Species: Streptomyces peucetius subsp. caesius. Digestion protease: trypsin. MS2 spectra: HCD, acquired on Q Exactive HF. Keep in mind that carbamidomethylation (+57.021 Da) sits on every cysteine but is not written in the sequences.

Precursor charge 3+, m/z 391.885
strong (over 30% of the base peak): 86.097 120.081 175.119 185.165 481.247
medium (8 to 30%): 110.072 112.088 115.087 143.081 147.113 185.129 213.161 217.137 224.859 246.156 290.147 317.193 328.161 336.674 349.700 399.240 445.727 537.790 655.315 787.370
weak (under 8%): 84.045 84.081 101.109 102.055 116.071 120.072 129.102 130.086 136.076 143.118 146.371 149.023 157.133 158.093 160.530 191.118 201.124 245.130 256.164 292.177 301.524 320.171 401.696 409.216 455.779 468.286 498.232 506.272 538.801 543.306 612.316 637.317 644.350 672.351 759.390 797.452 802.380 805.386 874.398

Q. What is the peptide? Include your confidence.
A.
- VIAAFPREDR | 99%

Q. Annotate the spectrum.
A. imm E-H2O (84.045) | imm L/I (86.097) | imm E (102.055) | imm R-NH3 (112.088) | int(AA-CO) (115.087) | imm F (120.081) | int(AA) (143.081) | int(IA-CO) (157.133) | y1-NH3 (158.093) | y1 (175.119) | int(IA) (185.129) | a2 (185.165) | b2 (213.161) | int(FP) (245.130) | int(IAA) (256.164) | y2 (290.147) | y5-NH3(2+) (328.161) | y5(2+) (336.674) | y6-NH3(2+) (401.696) | y7(2+) (445.727) | y8(2+) (481.247) | int(PRED) (498.232) | y9(2+) (537.790) | y5-NH3 (655.315) | y5 (672.351) | y6-NH3 (802.380)

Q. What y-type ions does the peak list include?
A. y1, y2, y5, y7, y8 and y9.

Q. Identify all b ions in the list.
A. b2.

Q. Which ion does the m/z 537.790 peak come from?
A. Peak at m/z 537.790, assigned y9(2+): the last 9 residues (IAAFPREDR), charge 2+.